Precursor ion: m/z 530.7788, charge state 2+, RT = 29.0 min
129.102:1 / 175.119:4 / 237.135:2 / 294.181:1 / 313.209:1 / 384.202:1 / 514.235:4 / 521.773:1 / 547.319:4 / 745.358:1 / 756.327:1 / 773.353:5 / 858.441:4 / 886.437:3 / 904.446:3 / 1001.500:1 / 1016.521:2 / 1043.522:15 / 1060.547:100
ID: RGQGDTSAIR (highly likely)
PTMs: none
Theoretical neutral mass: 1059.5421 Da
Precursor error: +0.9 ppm
Matched intensity: 84%
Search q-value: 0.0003
Residues the ladder does not order: G2-D5, T6-A8
Ion assignments: prec (1060.547), b8 (773.353), y1 (175.119), y5 (547.319), a9 (858.441), b5 (514.235), y9 (904.446), b9 (886.437), a8 (745.358), prec-H2O²⁺ (521.773), b8-NH3 (756.327)

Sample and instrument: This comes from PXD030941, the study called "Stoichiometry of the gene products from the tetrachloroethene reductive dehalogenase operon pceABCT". Proteolytic enzyme: trypsin. The spectra were recorded on Orbitrap Exploris 480.